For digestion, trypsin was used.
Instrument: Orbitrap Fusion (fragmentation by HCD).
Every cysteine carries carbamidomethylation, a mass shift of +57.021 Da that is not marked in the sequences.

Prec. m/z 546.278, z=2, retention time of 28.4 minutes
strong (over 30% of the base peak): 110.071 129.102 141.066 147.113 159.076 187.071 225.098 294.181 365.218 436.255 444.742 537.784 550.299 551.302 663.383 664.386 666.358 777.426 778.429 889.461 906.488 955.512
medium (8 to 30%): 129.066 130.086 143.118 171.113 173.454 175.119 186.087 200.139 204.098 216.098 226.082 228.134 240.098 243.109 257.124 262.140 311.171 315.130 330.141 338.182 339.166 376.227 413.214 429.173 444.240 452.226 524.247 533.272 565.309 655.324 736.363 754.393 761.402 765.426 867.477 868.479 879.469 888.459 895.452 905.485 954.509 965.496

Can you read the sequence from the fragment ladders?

Precursor (2+) at m/z 546.278: neutral mass 1090.541 Da.

Reading from the C-terminal end, the y series starts at water plus a proton (19.018):
y1 147.113: +128.095 = K
y2 294.181: +147.068 = F
y3 365.218: +71.037 = A
y4 436.255: +71.037 = A
y5 550.299: +114.044 = N
y6 663.383: +113.084 = L/I
y7 777.426: +114.043 = N
y8 905.485: +128.059 = Q
Interval from the last y ion to the full peptide (MH+): 186.06 = tentatively W, or A + D, or E + G, order unknown

b series (read from the N-terminus; start 1.007, a proton):
b 187.071: +186.064 = tentatively W, or A + D, or E + G, order unknown
b 315.130: +128.059 = Q
b 429.173: +114.043 = N

Partial sequence: <gap 186.064>QNLNAAFK. I and L are not distinguished.

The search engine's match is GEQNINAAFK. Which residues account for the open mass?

Gap 186.064 -> GE (186.064)
The peptide's calculated mass is 1090.541 Da.

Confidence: 99%
Ions assigned:
129.102 y1-H2O
130.086 y1-NH3
147.113 y1
159.076 a2
187.071 b2
257.124 int. NAA
294.181 y2
315.130 b3
365.218 y3
413.214 int. NINA
429.173 b4
436.255 y4
524.247 b5-H2O
533.272 y5-NH3
550.299 y5
663.383 y6
777.426 y7
888.459 y8-NH3
905.485 y8